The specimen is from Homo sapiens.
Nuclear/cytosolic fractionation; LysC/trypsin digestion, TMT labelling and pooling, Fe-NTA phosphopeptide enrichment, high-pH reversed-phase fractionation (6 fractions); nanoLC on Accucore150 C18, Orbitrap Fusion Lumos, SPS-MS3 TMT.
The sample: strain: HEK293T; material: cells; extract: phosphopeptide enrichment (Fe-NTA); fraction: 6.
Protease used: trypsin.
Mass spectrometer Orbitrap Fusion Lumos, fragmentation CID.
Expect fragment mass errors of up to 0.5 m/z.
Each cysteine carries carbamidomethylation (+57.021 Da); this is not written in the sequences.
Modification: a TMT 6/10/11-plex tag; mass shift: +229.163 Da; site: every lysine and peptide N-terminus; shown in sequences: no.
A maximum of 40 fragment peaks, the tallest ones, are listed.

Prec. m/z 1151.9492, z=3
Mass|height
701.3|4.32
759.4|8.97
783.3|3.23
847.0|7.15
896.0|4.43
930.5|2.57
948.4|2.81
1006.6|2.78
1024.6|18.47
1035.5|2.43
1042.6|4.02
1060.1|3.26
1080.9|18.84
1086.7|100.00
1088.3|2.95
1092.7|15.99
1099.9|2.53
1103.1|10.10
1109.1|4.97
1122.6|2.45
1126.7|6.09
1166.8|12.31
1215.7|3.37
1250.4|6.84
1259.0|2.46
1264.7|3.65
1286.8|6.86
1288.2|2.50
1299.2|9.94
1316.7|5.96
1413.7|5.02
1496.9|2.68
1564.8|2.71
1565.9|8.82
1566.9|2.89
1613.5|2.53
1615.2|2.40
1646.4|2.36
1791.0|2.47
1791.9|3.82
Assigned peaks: 1024.6 y(8)-H3PO4 | 1166.8 b(14)++ | 1299.2 b(17)-H3PO4++ | 759.4 y(5) | 1565.9 b(10)-H3PO4 | 847.0 y(12)-H3PO4++ | 1286.8 b(7) | 1109.1 b(13)++ | 896.0 y(12)++ | 701.3 b(4) | 1264.7 b(16)++ | 1215.7 b(16)-H3PO4++ | 1060.1 b(13)-H3PO4++ | 783.3 b(10)-H3PO4++ | 1566.9 b(10)-H3PO4 isotope | 1791.0 y(12) | 1122.6 y(8) | 1035.5 y(15)-H3PO4++
Candidate peptides:
  QSQQPMKPIS(+79.97)PVKDPVS(+79.97)PASQK, 85%
  other, 15%
PTMs: phosphorylation on S10 and phosphorylation on S17
Theoretical neutral mass: 3452.8315 Da
Precursor mass error: -1.7 ppm
Backbone bonds with an ion: 7 of 21
Protein match: TP53-binding protein 1 (TP53BP1, Q12888)
Position in protein: 1085-1106
Protein's organism: Homo sapiens